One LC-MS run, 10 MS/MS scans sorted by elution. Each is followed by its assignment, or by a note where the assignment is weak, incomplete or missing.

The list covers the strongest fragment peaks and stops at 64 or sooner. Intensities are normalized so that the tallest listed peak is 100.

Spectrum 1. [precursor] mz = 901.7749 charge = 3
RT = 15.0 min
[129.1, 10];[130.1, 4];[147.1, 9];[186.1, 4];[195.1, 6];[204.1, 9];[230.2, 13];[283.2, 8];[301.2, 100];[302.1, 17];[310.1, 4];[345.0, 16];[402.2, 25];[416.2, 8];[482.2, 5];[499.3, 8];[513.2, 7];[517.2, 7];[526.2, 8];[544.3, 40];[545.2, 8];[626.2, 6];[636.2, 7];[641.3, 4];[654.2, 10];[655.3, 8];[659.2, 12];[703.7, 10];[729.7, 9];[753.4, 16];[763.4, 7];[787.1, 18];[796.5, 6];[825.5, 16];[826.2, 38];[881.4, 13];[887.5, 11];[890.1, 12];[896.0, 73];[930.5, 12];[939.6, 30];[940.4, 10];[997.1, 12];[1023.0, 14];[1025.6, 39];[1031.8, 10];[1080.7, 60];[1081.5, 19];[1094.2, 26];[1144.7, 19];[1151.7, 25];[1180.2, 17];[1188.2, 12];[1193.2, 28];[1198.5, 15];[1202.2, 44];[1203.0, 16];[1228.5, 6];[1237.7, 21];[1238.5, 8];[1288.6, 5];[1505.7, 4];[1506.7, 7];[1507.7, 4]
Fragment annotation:
| m/z | ion |
|---|---|
| 301.2 | y3 |
| 896.0 | precursor-18^3+ |
| 1202.2 | b23^2+ |
| 1025.6 | y20^2+ |
| 1193.2 | b23-18^2+ |
| 1094.2 | y21^2+ |
| 402.2 | y4 |
| 1151.7 | b22^2+ |
| 1237.7 | y24^2+ |
| 1144.7 | y22^2+ |
| 1180.2 | y23^2+ |
| 345.0 | b3 |
| 825.5 | b8 or y24^3+ |
| 881.4 | b17^2+ |
| 230.2 | b2 |
| 997.1 | y19^2+ |
| 887.5 | y17-18^2+ |
| 654.2 | b6 |
| 129.1 | y1-18 |
| 703.7 | b13^2+ |
| 204.1 | y2 |
| 147.1 | y1 |
| 283.2 | y3-18 |
| 416.2 | b4 |
| 499.3 | b5-18 |
| 636.2 | b6-18 |
| 763.4 | y22^3+ |
| 517.2 | b5 |
| 796.5 | y15^2+ |
| 1228.5 | y24-18^2+ |
| 186.1 | y2-18 |
Proposed peptides: {"TQDATHGNSLSHRVP[Oxidation]GSIGQNQTPGK": "70%"}

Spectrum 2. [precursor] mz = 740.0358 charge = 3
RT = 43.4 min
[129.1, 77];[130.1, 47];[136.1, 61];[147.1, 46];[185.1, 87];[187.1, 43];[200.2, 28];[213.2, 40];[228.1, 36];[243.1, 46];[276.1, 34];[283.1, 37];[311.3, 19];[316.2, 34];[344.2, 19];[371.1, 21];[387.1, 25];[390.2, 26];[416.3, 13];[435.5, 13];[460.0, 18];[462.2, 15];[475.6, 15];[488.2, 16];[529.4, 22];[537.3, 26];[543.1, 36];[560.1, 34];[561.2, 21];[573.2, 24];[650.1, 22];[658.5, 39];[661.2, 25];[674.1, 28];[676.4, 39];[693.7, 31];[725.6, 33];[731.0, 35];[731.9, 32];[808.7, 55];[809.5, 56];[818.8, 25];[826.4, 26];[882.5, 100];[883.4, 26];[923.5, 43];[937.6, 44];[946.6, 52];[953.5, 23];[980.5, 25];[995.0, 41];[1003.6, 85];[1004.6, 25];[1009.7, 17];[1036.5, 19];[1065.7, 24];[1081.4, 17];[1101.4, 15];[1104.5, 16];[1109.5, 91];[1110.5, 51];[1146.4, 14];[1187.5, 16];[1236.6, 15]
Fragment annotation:
| m/z | ion |
|---|---|
| 882.5 | y16^2+ |
| 185.1 | a2 |
| 1003.6 | y18^2+ |
| 129.1 | y1-18 |
| 808.7 | y15^2+ |
| 946.6 | y17^2+ |
| 147.1 | y1 |
| 243.1 | y3-18 |
| 213.2 | b2 |
| 658.5 | y12^2+ |
| 693.7 | y13^2+ |
| 390.2 | y4 |
| 537.3 | y5 |
| 573.2 | y10^2+ |
| 1036.5 | b19^2+ |
Proposed peptides: {"VLNQFDDAGIVTRHN[Deamidated]FEGGK": "90%"}

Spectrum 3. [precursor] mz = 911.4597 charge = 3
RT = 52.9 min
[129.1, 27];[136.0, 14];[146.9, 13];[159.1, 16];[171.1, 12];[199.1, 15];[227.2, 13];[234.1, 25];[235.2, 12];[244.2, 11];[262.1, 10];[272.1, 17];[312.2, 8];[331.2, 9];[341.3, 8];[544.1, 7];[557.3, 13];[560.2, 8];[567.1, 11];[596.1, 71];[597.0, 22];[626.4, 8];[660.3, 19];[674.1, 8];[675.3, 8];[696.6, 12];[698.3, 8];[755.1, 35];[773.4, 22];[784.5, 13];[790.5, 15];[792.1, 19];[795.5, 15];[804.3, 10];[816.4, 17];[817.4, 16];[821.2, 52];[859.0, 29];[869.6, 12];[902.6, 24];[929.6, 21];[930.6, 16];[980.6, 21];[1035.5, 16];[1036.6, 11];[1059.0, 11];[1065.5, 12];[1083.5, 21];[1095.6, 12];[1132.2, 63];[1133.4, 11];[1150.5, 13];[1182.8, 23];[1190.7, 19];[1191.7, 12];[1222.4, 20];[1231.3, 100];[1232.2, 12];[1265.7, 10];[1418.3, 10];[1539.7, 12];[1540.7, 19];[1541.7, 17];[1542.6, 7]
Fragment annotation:
| m/z | ion |
|---|---|
| 1231.3 | y21^2+ |
| 1132.2 | y19^2+ |
| 821.2 | y21^3+ |
| 755.1 | y19^3+ |
| 859.0 | y22^3+ |
| 129.1 | y1-18 |
| 1182.8 | y20^2+ |
| 773.4 | y7 |
| 1083.5 | y18^2+ |
| 980.6 | b17^2+ |
| 660.3 | y6 |
| 792.1 | b14^2+ |
| 272.1 | b3 |
| 159.1 | b2 |
| 1035.5 | y9 |
| 136.0 | imm. Y |
| 1150.5 | y10 |
| 146.9 | y1 |
| 1065.5 | b19^2+ |
| 1036.6 | y9 isotope |
| 244.2 | a3 |
| 1265.7 | y11 |
| 341.3 | a4 |
Proposed peptides: {"SALPTPHEIRN[Deamidated]HLDDYVIGQEQAK": "85%"}

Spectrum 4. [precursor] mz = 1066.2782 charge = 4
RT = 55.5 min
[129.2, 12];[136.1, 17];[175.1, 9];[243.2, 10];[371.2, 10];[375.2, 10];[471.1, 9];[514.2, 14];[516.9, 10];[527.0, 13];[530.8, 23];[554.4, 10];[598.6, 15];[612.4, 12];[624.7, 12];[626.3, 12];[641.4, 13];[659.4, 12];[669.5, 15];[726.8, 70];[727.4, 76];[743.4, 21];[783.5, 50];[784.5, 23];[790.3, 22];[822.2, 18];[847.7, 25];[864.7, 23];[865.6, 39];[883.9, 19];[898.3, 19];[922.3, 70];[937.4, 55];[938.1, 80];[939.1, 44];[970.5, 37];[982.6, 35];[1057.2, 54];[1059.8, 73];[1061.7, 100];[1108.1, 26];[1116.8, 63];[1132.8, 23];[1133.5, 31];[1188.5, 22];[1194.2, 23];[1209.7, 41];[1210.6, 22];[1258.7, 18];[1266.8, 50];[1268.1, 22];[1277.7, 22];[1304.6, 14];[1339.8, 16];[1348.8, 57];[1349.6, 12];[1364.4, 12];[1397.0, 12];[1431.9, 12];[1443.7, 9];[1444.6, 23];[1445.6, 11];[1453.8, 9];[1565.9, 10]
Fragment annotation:
| m/z | ion |
|---|---|
| 922.3 | b16^2+ |
| 726.8 | b13^2+ |
| 1116.8 | y19^2+ |
| 783.5 | b14^2+ |
| 1266.8 | y21^2+ |
| 1209.7 | y20^2+ |
| 530.8 | b10^2+ |
| 1194.2 | b20^2+ |
| 1444.6 | b25^2+ |
| 136.1 | imm. Y |
| 669.5 | b12^2+ |
| 612.4 | b11^2+ |
| 129.2 | b2 or y1-18 |
| 516.9 | y8^2+ |
| 1565.9 | b14 |
Proposed peptides: {"AGSPVHREILYNDIYNWDNEPSTNTLEVHIHNLRDK at M+2": "45%", "AGSPVHREILYNDIYN[Deamidated]WDNEPSTNTLEVHIHNLRDK at M+1": "10%", "AGSPVHREILYNDIYNWDNEPSTNTLEVHIHN[Deamidated]LRDK at M+1": "10%", "AGSPVHREILYNDIYNWDN[Deamidated]EPSTNTLEVHIHNLRDK at M+1": "10%"}
The extra dalton could be deamidation or an isotope peak.

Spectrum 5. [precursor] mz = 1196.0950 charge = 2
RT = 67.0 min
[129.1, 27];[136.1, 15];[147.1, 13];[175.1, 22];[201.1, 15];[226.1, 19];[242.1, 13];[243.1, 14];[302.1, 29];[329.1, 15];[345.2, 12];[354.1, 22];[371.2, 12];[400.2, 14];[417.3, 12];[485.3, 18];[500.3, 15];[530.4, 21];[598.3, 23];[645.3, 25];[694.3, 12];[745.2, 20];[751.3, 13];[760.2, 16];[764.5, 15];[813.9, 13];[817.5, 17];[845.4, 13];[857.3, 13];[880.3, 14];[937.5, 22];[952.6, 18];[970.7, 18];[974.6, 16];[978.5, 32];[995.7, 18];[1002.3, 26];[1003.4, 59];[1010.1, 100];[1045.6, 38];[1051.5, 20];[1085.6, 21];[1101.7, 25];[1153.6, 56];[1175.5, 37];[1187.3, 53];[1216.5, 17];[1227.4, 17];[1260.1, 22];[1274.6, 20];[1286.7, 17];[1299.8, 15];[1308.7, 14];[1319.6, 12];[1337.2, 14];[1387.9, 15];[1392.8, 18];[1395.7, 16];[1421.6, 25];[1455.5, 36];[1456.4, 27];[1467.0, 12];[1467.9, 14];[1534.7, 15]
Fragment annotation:
| m/z | ion |
|---|---|
| 1010.1 | y18^2+ |
| 1003.4 | y9 |
| 1187.3 | precursor-18^2+ |
| 1045.6 | y19^2+ |
| 1175.5 | y11 |
| 302.1 | b3 |
| 1421.6 | y13 |
| 645.3 | y6 |
| 598.3 | b6 |
| 530.4 | y5 |
| 1274.6 | y12 |
| 1216.5 | b11 |
| 760.2 | y7 |
| 201.1 | y2-17 |
| 1534.7 | y14 |
| 400.2 | y4-17 |
| 857.3 | b8 |
| 147.1 | y1 |
| 417.3 | y4 |
| 345.2 | a4 |
Proposed peptides: {"MGIAPQQMLFVGDSRN[Deamidated]DIQAAK": "75%", "MGIAPQQMLFVGDSR[Deamidated]NDIQAAK": "20%"}
These differ only in where the modification sits.

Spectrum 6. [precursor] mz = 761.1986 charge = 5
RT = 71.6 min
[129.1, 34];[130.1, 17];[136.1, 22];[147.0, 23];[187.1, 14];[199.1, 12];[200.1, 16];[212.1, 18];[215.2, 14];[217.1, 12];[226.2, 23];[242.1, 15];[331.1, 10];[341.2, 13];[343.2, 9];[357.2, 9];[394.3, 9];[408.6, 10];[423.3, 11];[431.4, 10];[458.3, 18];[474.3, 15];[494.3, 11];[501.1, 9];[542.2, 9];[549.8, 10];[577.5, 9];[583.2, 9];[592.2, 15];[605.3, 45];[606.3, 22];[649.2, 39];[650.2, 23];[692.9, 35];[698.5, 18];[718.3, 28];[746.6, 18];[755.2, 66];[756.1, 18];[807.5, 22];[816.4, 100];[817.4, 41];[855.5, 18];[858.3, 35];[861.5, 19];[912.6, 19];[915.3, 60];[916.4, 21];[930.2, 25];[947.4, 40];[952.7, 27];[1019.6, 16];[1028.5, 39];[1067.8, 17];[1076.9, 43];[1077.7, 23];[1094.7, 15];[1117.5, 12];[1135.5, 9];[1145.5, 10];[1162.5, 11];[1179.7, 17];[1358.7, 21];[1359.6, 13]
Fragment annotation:
| m/z | ion |
|---|---|
| 816.4 | b7 |
| 605.3 | b5 |
| 817.4 | b7 isotope |
| 947.4 | b8 |
| 858.3 | y23^3+ |
| 129.1 | a1 or y1-18 |
| 952.7 | y26^3+ |
| 147.0 | y1 |
| 226.2 | b2-18 |
| 606.3 | b5 isotope |
| 916.4 | y8 |
| 1358.7 | y12 |
| 458.3 | b4 |
| 1179.7 | y21^2+ |
| 1094.7 | y19^2+ |
| 474.3 | b8^2+ |
| 341.2 | y3 |
| 1359.6 | y12 isotope |
| 1117.5 | b10 |
| 1162.5 | y10 |
| 408.6 | b7^2+ or y7^2+ |
| 1145.5 | y10-17 |
Proposed peptides: {"RSTIFPNMIGLTIAVHN[Deamidated]GRQHVPVFVTDEMVGHK": "35%"}

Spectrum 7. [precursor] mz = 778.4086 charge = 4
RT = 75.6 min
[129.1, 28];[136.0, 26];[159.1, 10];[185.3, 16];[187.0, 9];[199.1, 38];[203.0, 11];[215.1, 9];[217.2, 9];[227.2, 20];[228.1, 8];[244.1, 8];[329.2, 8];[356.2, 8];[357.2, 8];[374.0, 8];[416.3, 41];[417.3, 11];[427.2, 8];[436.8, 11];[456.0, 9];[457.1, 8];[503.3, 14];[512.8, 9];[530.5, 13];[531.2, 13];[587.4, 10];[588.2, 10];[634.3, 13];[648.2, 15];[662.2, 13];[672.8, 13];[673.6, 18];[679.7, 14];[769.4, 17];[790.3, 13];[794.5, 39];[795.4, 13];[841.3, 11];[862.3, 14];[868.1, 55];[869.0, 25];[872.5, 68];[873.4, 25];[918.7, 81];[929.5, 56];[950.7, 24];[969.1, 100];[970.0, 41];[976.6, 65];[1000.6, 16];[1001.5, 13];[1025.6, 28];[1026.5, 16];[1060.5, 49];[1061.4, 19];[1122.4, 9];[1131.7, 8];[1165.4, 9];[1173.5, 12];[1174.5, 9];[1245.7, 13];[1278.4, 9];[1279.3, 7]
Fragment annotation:
| m/z | ion |
|---|---|
| 969.1 | y16^2+ |
| 918.7 | y15^2+ |
| 872.5 | y7 |
| 929.5 | b9 |
| 868.1 | y14^2+ |
| 1060.5 | b10 |
| 416.3 | y3 |
| 794.5 | y13^2+ |
| 199.1 | a2 |
| 1025.6 | y17^2+ |
| 129.1 | y1-18 |
| 873.4 | y7 isotope |
| 227.2 | b2 |
| 1061.4 | b10 isotope |
| 1000.6 | y8 |
| 1245.7 | y10 |
| 662.2 | y5 |
| 531.2 | y4 |
| 1173.5 | b11 |
| 417.3 | y3 isotope |
| 841.3 | b8-17 |
| 436.8 | y7^2+ |
| 587.4 | b11^2+ |
| 1174.5 | b11 isotope |
| 1278.4 | y22^2+ |
| 1131.7 | y9 |
| 356.2 | b3 |
| 427.2 | b4 |
Proposed peptides: {"LLEAKN[Deamidated]STAMLTTFNEVNMKPIMDLRK at M+1": "90%"}

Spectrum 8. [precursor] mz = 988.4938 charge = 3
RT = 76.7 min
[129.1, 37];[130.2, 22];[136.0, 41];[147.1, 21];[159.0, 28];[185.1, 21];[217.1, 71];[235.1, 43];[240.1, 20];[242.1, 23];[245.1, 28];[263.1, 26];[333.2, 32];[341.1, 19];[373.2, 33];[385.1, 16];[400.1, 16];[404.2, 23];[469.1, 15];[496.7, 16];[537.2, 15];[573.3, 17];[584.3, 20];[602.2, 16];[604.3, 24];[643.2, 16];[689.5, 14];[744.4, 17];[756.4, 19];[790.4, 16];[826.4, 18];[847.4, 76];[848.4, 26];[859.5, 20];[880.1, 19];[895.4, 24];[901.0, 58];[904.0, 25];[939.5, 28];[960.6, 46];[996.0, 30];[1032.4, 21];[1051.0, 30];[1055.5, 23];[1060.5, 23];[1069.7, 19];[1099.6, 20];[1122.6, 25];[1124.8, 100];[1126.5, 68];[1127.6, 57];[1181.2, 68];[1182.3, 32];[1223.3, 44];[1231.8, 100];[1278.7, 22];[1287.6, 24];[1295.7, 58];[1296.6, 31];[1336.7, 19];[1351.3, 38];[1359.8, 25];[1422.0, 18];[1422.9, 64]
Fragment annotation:
| m/z | ion |
|---|---|
| 1124.8 | y19^2+ |
| 1231.8 | y21^2+ |
| 847.4 | y14^2+ |
| 217.1 | a2 |
| 1181.2 | y20^2+ |
| 1295.7 | y22^2+ |
| 960.6 | y16^2+ |
| 373.2 | b3 |
| 996.0 | y17^2+ |
| 245.1 | b2 |
| 939.5 | b24^3+ |
| 904.0 | y15^2+ |
| 1359.8 | y23^2+ |
| 1060.5 | y18^2+ |
| 584.3 | b5-18 |
| 826.4 | b7-18 |
| 602.2 | b5 |
| 537.2 | y4 |
Proposed peptides: {"MLQQTIEQALLEQGRITEKTNQNFE at M+1": "55%", "MLQQTIEQ[Deamidated]ALLEQGRITEKTNQNFE": "30%"}
The extra dalton could be deamidation or an isotope peak.

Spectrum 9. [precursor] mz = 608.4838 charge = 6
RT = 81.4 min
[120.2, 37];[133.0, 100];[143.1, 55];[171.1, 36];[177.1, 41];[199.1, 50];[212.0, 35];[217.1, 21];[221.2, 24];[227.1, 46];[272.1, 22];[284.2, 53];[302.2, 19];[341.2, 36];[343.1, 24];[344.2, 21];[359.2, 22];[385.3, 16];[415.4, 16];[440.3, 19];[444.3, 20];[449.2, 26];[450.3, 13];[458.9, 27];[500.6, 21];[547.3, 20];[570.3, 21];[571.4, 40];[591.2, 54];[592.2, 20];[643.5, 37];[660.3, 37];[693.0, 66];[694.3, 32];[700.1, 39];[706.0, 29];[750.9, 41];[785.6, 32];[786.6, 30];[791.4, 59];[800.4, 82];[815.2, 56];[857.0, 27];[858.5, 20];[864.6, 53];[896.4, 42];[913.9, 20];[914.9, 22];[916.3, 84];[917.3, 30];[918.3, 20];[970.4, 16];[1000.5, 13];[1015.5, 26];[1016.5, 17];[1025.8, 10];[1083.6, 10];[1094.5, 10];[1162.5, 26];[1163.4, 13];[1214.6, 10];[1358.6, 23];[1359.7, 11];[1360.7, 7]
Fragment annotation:
| m/z | ion |
|---|---|
| 916.3 | y8 |
| 791.4 | b7 |
| 815.2 | y7 |
| 284.2 | y2 |
| 571.4 | y5 |
| 120.2 | imm. F |
| 660.3 | b6 |
| 341.2 | y3 |
| 171.1 | b2-18 or y3^2+ |
| 917.3 | y8 isotope |
| 458.9 | y8^2+ |
| 449.2 | b4 |
| 1162.5 | y10 |
| 1015.5 | y9 |
| 1358.6 | y12 |
| 914.9 | y25^3+ |
| 858.5 | y23^3+ |
| 440.3 | y4 |
| 302.2 | b3 |
| 1016.5 | y9 isotope |
| 1163.4 | y10 isotope |
| 1094.5 | y19^2+ |
Proposed peptides: {"STIFPNMIGLTIAVHN[Deamidated]GRQHVPVFVTDEMVGHK": "55%", "STIFPNMIGLTIAVHNGR[Deamidated]QHVPVFVTDEMVGHK": "20%", "STIFPNMIGLTIAVHNGRQ[Deamidated]HVPVFVTDEMVGHK": "5%"}
These differ only in where the modification sits.

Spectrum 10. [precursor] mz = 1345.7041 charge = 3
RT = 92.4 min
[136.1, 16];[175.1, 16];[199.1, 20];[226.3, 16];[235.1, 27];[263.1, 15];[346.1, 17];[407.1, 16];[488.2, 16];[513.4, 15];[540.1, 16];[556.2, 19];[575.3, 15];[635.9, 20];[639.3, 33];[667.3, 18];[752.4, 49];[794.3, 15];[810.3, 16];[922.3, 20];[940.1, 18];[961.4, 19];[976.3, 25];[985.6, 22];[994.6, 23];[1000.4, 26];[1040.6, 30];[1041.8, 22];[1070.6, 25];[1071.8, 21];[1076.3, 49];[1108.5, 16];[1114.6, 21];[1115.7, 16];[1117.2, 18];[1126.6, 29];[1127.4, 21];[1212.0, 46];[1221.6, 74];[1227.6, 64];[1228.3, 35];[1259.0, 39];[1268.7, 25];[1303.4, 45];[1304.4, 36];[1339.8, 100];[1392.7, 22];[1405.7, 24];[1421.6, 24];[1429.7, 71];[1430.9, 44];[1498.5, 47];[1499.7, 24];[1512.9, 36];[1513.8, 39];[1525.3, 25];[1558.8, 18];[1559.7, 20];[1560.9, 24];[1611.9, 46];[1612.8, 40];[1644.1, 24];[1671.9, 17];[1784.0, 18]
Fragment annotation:
| m/z | ion |
|---|---|
| 1429.7 | y12 |
| 1076.3 | b20^2+ |
| 1611.9 | b15 |
| 1212.0 | y21^2+ |
| 1303.4 | b24^2+ |
| 1430.9 | y12 isotope |
| 1612.8 | b15 isotope |
| 1040.6 | b19^2+ |
| 1000.4 | b9 |
| 1070.6 | y9 |
| 1268.7 | y22^2+ |
| 976.3 | b18^2+ |
| 1114.6 | b10 |
| 1071.8 | y9 isotope |
| 1559.7 | y13 isotope |
| 635.9 | b12^2+ |
| 922.3 | y24^3+ |
| 1558.8 | y13 |
| 667.3 | y11^2+ |
| 1671.9 | y14 |
| 1115.7 | b10 isotope |
| 175.1 | y1 |
| 136.1 | imm. Y |
Proposed peptides: {"AEETSNRVINGVVELPKDQAVLIEPFDTVTVQGFYR at M+1": "90%"}

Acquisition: Protease used: trypsin. Fragmentation by HCD; spectra measured on Orbitrap Fusion. Fragment masses are of low resolution, good to about 0.5 m/z.